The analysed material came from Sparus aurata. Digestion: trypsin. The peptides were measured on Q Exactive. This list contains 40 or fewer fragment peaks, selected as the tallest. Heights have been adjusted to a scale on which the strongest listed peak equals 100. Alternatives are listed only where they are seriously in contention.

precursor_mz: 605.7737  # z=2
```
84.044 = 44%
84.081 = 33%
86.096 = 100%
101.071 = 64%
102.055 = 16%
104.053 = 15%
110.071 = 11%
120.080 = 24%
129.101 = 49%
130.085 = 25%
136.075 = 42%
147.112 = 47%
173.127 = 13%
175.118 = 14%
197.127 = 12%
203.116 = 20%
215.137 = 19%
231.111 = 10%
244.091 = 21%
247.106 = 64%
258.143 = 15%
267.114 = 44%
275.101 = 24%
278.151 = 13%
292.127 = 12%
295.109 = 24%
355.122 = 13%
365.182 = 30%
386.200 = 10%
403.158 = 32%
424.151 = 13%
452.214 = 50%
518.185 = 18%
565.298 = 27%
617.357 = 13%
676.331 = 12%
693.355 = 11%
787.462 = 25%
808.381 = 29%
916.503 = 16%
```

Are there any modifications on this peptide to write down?
Yes (cyclisation to pyroglutamate on the N-terminus).

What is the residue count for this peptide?
It has 10 residues.

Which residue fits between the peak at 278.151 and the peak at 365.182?
Difference 87.031, in line with serine (S) (residue mass 87.032).

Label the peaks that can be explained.
y1+ +K = 147.112 | y2+ +M = 278.151 | y3+ +S = 365.182 | y4+ +S = 452.214 | y5+ +L = 565.298 | y6+ +Q = 693.355 | y7+ +D = 808.381 | b2+ +[Gln->pyro-Glu]-QY = 275.101 | b3+ +Q = 403.158 | b4+ +D = 518.185 | y1-H2O+ = 129.101 | y1-NH3+ = 130.085 | y6-NH3+ = 676.331 | a1+ = 84.044 | a2+ = 247.106 | internal QD = 244.091 | internal YQ = 292.127 | K-NH3 immonium = 84.081 | L/I immonium = 86.096 | Q immonium = 101.071 | M immonium = 104.053 | Y immonium = 136.075

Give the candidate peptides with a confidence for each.
#1 [Gln->pyro-Glu]-QYQDQLSSMK - 99%
Probable co-eluting peptide: M[Oxidation]FEGLTLQQK (2+), giving b2+ = 295.109 | b3+ = 424.151 | y5+ = 617.357 | y7+ = 787.462 | y8+ = 916.503